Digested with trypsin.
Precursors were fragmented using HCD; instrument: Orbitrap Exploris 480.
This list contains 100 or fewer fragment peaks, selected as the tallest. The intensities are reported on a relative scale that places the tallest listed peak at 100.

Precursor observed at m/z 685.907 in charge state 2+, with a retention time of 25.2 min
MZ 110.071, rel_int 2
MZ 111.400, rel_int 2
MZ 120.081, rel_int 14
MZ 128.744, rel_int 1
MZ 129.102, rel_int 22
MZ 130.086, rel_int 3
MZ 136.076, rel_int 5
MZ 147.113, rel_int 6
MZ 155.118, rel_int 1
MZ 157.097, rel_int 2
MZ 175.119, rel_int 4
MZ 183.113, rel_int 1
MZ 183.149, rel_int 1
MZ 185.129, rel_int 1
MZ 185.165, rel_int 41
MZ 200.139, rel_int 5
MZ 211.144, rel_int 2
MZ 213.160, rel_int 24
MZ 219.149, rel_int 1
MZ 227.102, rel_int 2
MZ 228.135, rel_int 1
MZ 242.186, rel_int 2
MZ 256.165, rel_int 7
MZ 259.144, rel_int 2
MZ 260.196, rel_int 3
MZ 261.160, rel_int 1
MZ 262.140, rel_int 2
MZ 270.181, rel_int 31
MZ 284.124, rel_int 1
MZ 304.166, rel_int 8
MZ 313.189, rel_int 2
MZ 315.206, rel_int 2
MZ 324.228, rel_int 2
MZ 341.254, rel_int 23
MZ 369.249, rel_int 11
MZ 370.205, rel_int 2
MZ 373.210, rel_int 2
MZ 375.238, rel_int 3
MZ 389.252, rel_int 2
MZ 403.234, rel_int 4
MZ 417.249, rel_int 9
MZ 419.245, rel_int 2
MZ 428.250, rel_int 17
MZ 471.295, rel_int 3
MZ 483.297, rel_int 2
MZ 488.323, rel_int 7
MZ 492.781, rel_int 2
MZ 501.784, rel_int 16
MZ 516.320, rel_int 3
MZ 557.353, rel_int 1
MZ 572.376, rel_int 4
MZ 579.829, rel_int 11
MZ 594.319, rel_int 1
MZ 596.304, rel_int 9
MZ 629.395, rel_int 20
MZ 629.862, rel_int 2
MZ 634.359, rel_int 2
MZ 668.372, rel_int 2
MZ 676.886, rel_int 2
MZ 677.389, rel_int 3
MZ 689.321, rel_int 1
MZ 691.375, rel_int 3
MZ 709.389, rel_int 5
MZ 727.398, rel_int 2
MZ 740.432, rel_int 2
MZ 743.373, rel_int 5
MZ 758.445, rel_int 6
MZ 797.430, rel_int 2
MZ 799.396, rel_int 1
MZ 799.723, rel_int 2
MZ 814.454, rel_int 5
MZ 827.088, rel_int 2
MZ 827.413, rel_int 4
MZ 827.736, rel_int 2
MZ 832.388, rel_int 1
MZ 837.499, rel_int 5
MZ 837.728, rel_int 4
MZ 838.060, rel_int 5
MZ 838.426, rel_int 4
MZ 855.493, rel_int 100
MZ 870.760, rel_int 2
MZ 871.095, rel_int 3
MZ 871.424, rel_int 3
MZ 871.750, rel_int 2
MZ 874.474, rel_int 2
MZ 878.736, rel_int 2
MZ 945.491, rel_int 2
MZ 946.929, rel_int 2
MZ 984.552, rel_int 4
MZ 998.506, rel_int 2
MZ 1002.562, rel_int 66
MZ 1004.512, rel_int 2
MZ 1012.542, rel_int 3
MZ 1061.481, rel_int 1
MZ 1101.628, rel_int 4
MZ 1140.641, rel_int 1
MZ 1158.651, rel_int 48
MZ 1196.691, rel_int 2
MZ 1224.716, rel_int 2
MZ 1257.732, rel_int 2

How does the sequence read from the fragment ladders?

A neutral mass of 1369.799 Da follows from the precursor at m/z 685.907 with charge 2+.

y series from the C-terminal end, starting value H2O + H+ (19.018):
y1 147.113: +128.095 = K
y2 260.196: +113.083 = L/I
y(n) 572.376: +312.180 = an unresolved gap
y(n) 629.395: +57.019 = G
y(n) 758.445: +129.050 = E
y(n) 855.493: +97.048 = P
y(n) 1002.562: +147.069 = F
y(n) 1101.628: +99.066 = V
y(n) 1158.651: +57.023 = G
Delta mass, final y ion to intact peptide (MH+): 212.16 = possibly L/I + V (order not shown)

Beginning at a proton (1.007), read the b ions from the N-terminus:
b2 213.160: +212.153 = possibly L/I + V (order not shown)
b3 270.181: +57.021 = G
b4 369.249: +99.068 = V
b5 516.320: +147.071 = F

Reading, N- to C-terminus: [gap 212.153]GVFPEG[gap 312.180]LK (unresolved stretches are given as masses). I and L are not distinguished.

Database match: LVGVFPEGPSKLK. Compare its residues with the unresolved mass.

LV accounts for the 212.153 gap (calc. 212.152).
PSK accounts for the 312.180 gap (calc. 312.180).
Peptide mass: 1369.797 Da (calculated).

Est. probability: 0.99
Annotation: 120.081 F immonium, 129.102 y1-H2O, 130.086 y1-NH3, 147.113 y1, 157.097 internal-VG, 185.165 a2, 213.160 b2, 227.102 internal-PE, 242.186 a3, 256.165 internal-VGV, 260.196 y2, 270.181 b3, 284.124 internal-PEG, 304.166 internal-GVF, 313.189 internal-PSK, 315.206 y6^2, 341.254 a4, 369.249 b4, 403.234 internal-VGVF, 419.245 y8-H2O^2, 428.250 y8^2, 488.323 a5, 492.781 y9-H2O^2, 501.784 y9^2, 516.320 b5, 572.376 y5, 579.829 y11^2, 596.304 internal-PEGPSK, 629.395 y6, 677.389 parent-NH3^2, 740.432 y7-H2O, 758.445 y7, 855.493 y8, 984.552 y9-H2O, 1002.562 y9, 1101.628 y10, 1140.641 y11-H2O, 1158.651 y11